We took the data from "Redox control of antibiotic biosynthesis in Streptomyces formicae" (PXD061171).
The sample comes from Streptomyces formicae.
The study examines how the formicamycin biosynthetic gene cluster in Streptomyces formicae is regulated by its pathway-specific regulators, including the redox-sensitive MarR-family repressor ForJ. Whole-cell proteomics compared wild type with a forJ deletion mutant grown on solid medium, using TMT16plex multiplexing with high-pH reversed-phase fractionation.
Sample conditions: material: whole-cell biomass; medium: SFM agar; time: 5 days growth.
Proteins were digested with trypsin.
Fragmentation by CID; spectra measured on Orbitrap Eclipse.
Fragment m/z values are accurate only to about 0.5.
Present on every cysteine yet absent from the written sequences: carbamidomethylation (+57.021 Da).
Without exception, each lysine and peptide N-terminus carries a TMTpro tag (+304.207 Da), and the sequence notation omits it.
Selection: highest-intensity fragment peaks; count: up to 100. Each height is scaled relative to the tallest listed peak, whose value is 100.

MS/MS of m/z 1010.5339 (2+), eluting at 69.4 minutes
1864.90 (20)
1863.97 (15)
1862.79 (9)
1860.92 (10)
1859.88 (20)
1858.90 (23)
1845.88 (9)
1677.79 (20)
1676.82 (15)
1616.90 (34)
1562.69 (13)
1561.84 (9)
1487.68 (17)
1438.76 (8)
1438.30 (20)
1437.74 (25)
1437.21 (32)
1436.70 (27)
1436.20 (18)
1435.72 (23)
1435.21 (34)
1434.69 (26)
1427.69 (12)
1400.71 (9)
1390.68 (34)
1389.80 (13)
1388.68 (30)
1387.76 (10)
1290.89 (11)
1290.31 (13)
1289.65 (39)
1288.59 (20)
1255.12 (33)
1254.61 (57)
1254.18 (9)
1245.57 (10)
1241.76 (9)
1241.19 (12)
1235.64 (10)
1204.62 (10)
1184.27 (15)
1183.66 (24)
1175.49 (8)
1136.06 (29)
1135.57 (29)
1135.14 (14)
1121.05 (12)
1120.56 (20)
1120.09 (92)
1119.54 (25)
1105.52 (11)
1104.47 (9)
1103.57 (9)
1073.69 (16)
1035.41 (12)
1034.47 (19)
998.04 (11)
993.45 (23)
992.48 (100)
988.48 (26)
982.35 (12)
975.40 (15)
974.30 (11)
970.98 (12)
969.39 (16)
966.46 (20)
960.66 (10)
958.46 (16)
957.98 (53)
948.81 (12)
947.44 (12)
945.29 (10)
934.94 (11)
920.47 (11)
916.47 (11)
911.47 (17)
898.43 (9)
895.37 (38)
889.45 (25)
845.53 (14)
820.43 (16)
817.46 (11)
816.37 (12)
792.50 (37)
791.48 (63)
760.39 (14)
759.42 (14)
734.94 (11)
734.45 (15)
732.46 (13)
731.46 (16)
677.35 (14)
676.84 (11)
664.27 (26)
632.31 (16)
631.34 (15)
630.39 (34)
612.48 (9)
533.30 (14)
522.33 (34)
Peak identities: no assignments
Plausible peptides: unidentified